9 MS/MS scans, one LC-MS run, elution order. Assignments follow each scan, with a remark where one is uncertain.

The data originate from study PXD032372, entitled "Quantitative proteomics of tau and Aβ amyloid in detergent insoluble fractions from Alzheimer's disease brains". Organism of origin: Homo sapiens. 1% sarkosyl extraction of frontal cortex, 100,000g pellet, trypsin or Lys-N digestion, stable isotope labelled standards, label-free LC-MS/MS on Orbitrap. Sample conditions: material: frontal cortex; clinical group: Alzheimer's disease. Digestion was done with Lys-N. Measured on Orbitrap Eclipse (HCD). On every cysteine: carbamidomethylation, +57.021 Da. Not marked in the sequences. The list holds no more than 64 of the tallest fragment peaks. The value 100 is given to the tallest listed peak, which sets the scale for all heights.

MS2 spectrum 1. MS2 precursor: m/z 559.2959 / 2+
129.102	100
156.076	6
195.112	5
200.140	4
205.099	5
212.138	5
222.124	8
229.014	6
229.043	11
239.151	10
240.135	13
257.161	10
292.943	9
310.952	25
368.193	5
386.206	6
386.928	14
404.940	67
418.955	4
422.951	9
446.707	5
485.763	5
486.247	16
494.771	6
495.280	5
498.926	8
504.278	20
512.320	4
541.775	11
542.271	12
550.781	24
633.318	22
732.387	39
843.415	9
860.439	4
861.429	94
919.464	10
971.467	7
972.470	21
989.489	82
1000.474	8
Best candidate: KQEVESLRE
Certainty: 99%
Fragment assignments: 504.278 -> y4; 633.318 -> y5; 732.387 -> y6; 861.429 -> y7; 989.489 -> y8; 257.161 -> b2; 386.206 -> b3; 485.763 -> b8 2+; 843.415 -> y7-H2O; 971.467 -> y8-H2O; 972.470 -> y8-NH3; 486.247 -> y8-H2O 2+; 239.151 -> b2-H2O; 240.135 -> b2-NH3; 368.193 -> b3-H2O; 550.781 -> p-NH3 2+

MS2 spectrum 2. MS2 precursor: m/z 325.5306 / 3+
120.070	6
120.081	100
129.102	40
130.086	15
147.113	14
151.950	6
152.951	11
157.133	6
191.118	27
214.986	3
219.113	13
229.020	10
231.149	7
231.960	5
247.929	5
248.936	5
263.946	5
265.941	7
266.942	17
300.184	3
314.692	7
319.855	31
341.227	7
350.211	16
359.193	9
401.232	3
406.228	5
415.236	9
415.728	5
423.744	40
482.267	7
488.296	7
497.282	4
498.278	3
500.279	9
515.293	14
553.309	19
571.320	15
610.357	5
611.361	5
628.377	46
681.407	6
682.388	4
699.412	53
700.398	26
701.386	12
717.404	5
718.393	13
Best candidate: KFAIRPDK
Certainty: 99%
Fragment assignments: 147.113 -> y1; 359.193 -> y3; 515.293 -> y4; 628.377 -> y5; 314.692 -> y5 2+; 699.412 -> y6; 350.211 -> y6 2+; 423.744 -> y7 2+; 129.102 -> y1-H2O; 130.086 -> y1-NH3; 497.282 -> y4-H2O; 681.407 -> y6-H2O; 682.388 -> y6-NH3; 415.236 -> y7-NH3 2+; 300.184 -> b5-NH3 2+; 406.228 -> b7-NH3 2+; 319.855 -> p-NH3 3+; 191.118 -> internal-FA-CO; 219.113 -> internal-FA; 341.227 -> internal-AIR; 488.296 -> internal-FAIR; 120.081 -> imm F

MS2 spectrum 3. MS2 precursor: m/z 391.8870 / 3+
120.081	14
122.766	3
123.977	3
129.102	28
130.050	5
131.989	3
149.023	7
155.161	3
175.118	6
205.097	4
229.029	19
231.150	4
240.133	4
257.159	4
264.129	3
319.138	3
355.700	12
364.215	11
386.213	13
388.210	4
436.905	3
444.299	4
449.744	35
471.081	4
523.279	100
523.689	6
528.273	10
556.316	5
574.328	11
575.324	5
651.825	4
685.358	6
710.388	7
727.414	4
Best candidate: KFGNPGERLR
Certainty: 95%
Fragment assignments: 175.118 -> y1; 444.299 -> y3; 727.414 -> y6; 364.215 -> y6 2+; 449.744 -> y8 2+; 523.279 -> y9 2+; 556.316 -> y4-NH3; 710.388 -> y6-NH3; 355.700 -> y6-NH3 2+; 264.129 -> b5-NH3 2+; 386.213 -> p-NH3 3+; 205.097 -> internal-FG; 319.138 -> internal-FGN; 120.081 -> imm F

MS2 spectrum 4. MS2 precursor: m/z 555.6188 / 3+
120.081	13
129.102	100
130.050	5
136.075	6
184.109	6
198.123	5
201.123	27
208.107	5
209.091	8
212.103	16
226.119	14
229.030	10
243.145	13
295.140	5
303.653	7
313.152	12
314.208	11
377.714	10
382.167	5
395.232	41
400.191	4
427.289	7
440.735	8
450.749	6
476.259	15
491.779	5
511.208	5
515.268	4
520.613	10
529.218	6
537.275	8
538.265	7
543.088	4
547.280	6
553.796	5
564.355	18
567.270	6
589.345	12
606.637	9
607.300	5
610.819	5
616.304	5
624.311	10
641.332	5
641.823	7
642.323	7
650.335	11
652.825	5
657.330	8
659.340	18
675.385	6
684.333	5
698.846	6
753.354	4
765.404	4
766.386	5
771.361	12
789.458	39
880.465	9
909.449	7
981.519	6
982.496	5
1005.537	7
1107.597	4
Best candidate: no reliable match

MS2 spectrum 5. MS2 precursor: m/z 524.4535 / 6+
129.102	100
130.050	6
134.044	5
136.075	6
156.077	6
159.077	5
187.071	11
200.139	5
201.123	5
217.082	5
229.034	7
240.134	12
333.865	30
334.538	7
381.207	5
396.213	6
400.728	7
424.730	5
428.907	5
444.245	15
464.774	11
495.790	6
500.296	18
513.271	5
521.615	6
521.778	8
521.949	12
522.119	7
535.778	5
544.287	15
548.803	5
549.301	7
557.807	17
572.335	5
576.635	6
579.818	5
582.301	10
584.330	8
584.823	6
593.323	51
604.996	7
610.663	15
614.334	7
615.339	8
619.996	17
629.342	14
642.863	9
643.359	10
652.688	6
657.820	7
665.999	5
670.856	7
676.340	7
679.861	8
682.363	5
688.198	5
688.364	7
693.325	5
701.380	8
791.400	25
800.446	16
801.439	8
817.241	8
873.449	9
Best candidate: KREQMERRLRTWLERELDALRTQQ
Certainty: 60%
Other contenders: something unlisted, 40%
Fragment assignments: 615.339 -> y10 2+; 679.861 -> y11 2+; 557.807 -> b8 2+; 614.334 -> b9 2+; 130.050 -> y1-NH3; 670.856 -> y11-H2O 2+; 548.803 -> b8-H2O 2+; 521.615 -> p-NH3 6+; 521.778 -> p-NH3 6+ isotope; 521.949 -> p-NH3 6+ 2nd isotope; 522.119 -> p-NH3 6+ 3rd isotope; 549.301 -> b8-H2O 2+ isotope

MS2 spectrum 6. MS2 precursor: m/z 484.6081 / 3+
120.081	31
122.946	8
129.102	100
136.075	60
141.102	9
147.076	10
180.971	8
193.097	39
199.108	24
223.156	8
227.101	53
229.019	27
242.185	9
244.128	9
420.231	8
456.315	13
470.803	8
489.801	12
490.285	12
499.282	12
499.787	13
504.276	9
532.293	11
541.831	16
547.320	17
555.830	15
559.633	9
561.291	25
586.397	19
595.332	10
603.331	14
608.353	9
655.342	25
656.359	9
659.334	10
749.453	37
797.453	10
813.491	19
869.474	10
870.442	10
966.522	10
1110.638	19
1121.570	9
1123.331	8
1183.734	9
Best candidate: KITIKNDPSLPEP
Certainty: 90%
Fragment assignments: 242.185 -> b2; 456.315 -> b4; 813.491 -> b7; 499.282 -> b9 2+; 1110.638 -> b10; 555.830 -> b10 2+; 227.101 -> y2-H2O; 490.285 -> b9-H2O 2+; 547.320 -> b10-NH3 2+; 499.787 -> b9 2+ isotope

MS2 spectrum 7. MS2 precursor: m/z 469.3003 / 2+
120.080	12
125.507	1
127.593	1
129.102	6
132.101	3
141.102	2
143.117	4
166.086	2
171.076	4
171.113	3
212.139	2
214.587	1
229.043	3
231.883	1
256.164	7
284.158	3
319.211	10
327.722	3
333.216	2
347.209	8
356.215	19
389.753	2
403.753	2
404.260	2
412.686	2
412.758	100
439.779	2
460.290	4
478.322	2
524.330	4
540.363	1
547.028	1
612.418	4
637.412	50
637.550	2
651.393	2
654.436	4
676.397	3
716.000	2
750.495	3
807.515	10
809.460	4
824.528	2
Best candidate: [Acetyl]-AGLPRRII
Certainty: 75%
Other contenders: something unlisted, 25%
Fragment assignments: 132.101 -> y1; 654.436 -> y5; 327.722 -> y5 2+; 171.076 -> b2; 284.158 -> b3; 347.209 -> b6 2+; 403.753 -> b7 2+; 540.363 -> y4-NH3; 637.412 -> y5-NH3; 319.211 -> y5-NH3 2+; 750.495 -> y6-NH3; 807.515 -> y7-NH3; 404.260 -> y7-NH3 2+; 256.164 -> a3; 460.290 -> p-H2O 2+

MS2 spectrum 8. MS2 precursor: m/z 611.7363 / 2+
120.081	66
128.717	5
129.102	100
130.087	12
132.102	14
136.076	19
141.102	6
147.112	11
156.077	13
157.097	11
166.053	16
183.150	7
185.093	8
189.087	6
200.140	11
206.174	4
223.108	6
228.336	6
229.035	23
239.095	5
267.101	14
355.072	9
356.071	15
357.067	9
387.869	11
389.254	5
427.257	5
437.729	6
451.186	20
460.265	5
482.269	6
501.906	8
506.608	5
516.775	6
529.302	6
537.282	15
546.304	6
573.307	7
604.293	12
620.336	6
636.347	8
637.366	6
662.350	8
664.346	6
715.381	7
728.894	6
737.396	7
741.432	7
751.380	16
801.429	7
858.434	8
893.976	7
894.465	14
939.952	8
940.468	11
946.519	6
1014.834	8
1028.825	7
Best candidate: not identified

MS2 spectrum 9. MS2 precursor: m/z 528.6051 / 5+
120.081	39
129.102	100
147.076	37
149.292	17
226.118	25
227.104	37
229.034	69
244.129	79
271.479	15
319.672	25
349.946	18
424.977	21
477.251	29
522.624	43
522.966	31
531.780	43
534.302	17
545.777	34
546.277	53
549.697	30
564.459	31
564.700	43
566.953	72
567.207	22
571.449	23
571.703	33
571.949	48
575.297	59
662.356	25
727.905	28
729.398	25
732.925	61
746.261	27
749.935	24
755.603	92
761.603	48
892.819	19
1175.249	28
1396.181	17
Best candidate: none found